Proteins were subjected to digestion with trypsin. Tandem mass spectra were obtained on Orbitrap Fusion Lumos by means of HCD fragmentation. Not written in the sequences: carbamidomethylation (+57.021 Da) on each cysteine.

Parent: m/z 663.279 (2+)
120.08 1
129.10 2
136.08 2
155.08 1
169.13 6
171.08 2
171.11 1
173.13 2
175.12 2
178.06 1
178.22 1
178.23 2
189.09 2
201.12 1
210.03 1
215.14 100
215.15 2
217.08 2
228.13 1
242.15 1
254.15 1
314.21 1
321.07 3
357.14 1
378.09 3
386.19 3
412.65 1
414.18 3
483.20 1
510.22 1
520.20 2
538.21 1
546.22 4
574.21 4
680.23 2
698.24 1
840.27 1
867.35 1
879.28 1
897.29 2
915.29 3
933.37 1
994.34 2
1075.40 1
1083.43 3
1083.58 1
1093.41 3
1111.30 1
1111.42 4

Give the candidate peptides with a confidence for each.
SEGTYCCGPVPV (firm, 99%)

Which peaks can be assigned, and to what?
| m/z | ion |
|---|---|
| 136.08 | imm Y |
| 155.08 | internal GP |
| 189.09 | a2 |
| 215.14 | y2 |
| 217.08 | b2 |
| 254.15 | internal GPV |
| 314.21 | y3 |
| 321.07 | internal CC |
| 357.14 | b4-H2O |
| 378.09 | internal CCG |
| 414.18 | internal CGPV |
| 510.22 | a5 |
| 520.20 | b5-H2O |
| 538.21 | b5 |
| 680.23 | b6-H2O |
| 698.24 | b6 |
| 840.27 | b7-H2O |
| 897.29 | b8-H2O |
| 915.29 | b8 |
| 994.34 | b9-H2O |
| 1083.43 | a10 |
| 1093.41 | b10-H2O |
| 1111.42 | b10 |

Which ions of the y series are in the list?
y2 and y3.

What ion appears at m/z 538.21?
The m/z 538.21 peak is b5, meaning the first 5 residues (SEGTY), charge 1+.

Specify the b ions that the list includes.
b2, b5, b6, b8 and b10.